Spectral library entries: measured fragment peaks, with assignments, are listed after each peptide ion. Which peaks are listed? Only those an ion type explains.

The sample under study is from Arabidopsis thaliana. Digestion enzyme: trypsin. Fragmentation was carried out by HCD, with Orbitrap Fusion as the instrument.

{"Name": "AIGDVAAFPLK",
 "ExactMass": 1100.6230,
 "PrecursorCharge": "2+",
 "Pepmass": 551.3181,
 "mzs": [86.096,120.081,147.113,157.133,185.128,242.150,286.141,357.176,357.249,504.318,646.390,917.503],
 "intensities": [854,86,94,1000,227,78,77,137,474,86,111,94],
 "annotation": ["imm(L/I)","imm(F)","y1","a2","b2","b3","int IGD","b4","y3","y4","y6","y9"]}
How sure: 0.99

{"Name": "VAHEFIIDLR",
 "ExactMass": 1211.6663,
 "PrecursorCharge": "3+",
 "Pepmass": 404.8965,
 "mzs": [86.096,110.071,120.080,158.092,175.118,181.108,201.123,209.103,229.117,267.109,271.176,288.203,308.171,338.146,403.230,409.220,414.174,437.214,485.216,516.313,556.287,584.283,629.400,669.374,697.367,776.473],
 "intensities": [387,130,96,54,238,25,91,112,27,81,56,1000,150,112,436,36,49,239,61,202,95,259,42,32,85,27],
 "annotation": ["imm(L/I)","imm(H)","imm(F)","y1-NH3","y1","int AH-CO","int ID-CO","int AH","int ID","int HE","y2-NH3","y2","b3","int AHE","y3","a4","int HEF","b4","int AHEF","y4","a5","b5","y5","a6","b6","y6"]}
How sure: 0.99

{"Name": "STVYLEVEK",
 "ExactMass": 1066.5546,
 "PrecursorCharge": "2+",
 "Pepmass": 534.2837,
 "mzs": [84.082,86.097,129.104,130.088,136.077,147.115,161.094,171.079,189.089,235.147,258.149,263.143,270.149,276.160,277.159,375.230,406.204,504.275,617.361,780.427,879.496],
 "intensities": [134,154,249,157,343,336,314,212,320,138,102,104,329,134,107,227,181,229,479,1000,488],
 "annotation": ["imm(K-NH3)","imm(L/I)","y1-H2O","y1-NH3","imm(Y)","y1","a2","b2-H2O","b2","int VY-CO","y2-H2O","int VY","b3-H2O","y2","int YL","y3","int YLE","y4","y5","y6","y7"]}
How sure: 0.99

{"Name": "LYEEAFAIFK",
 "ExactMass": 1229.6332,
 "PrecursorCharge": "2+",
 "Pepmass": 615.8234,
 "mzs": [86.096,120.080,129.102,136.075,147.112,219.112,249.159,259.090,265.118,277.154,290.150,293.113,294.181,348.154,403.235,406.197,407.265,419.191,422.155,477.197,478.302,625.371,696.408,807.432,825.448,936.480,954.491,1117.551],
 "intensities": [237,95,47,819,75,41,1000,38,93,250,55,77,241,51,37,45,127,94,41,43,168,133,183,33,335,80,741,178],
 "annotation": ["imm(L/I)","imm(F)","y1-H2O","imm(Y)","y1","int AF","a2","int EE","int YE-CO","b2","int AFA","int YE","y2","int EAF","int AFAI","b3","y3","int EAFA","int YEE","int EEAF","y4","y5","y6","y7-H2O","y7","y8-H2O","y8","y9"]}
How sure: 0.99

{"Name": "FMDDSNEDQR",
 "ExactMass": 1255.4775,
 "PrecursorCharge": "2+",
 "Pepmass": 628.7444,
 "mzs": [104.052,120.080,175.118,251.121,279.117,286.152,303.178,418.204,661.294,748.325,863.349,978.375,1109.416],
 "intensities": [139,695,109,1000,117,65,657,105,101,278,239,447,78],
 "annotation": ["imm(M)","imm(F)","y1","a2","b2","y2-NH3","y2","y3","y5","y6","y7","y8","y9"]}
How sure: 0.99

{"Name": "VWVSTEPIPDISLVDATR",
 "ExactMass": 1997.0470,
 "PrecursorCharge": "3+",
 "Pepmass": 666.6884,
 "mzs": [173.129,185.092,201.124,213.087,258.161,286.155,326.173,347.204,385.221,413.204,462.229,543.793,544.294,561.299,684.341,702.350,761.415,874.499,989.527,1086.579],
 "intensities": [95,94,109,559,149,309,158,221,77,83,248,285,323,393,128,212,626,316,232,1000],
 "annotation": ["int IS-CO","int PD-CO","int IS","int PD","a2","b2","int IPD","y3","b3","int PDIS","y4","y10++","y10++ isotope","y5","b6-H2O","b6","y7","y8","y9","y10"]}
How sure: 0.99